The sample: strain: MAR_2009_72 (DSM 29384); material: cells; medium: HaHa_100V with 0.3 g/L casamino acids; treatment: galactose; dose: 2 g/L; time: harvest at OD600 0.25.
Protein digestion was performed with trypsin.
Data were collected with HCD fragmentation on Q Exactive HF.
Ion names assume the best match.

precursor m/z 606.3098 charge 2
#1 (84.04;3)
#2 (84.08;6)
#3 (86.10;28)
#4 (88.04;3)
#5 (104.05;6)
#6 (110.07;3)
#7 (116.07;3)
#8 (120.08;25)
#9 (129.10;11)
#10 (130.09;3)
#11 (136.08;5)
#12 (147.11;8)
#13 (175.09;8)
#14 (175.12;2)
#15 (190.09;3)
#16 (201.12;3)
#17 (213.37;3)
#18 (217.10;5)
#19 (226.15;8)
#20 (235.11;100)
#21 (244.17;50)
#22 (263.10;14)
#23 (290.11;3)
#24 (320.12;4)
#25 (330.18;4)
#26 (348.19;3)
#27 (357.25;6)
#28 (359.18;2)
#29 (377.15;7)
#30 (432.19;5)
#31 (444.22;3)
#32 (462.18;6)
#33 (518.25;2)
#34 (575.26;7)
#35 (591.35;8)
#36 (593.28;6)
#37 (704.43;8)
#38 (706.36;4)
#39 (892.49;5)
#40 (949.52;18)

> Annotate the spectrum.
147.11 y1 +K
244.17 y2 +P
357.25 y3 +I
591.35 y5 +SF
704.43 y6 +I
892.49 y8 +GM
949.52 y9 +G
263.10 b2 +DF
320.12 b3 +G
377.15 b4 +G
129.10 y1-18
130.09 y1-17
226.15 y2-18
88.04 a1
235.11 a2
201.12 int. IS
330.18 int. ISF-18
348.19 int. ISF
359.18 int. GGMI
84.08 immonium K-17
86.10 immonium L/I
104.05 immonium M
120.08 immonium F

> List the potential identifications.
DFGGMISFIPK, probability 99%

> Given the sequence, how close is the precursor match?
The theoretical m/z is 606.3101, which gives an error of -0.5 ppm.

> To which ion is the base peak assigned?
m/z 235.11 is labelled a2, which refers to the first 2 residues (DF), charge 1+, minus CO.

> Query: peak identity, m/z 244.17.
Assignment for m/z 244.17: y2, i.e. the last 2 residues (PK), charge 1+.

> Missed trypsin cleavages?
None.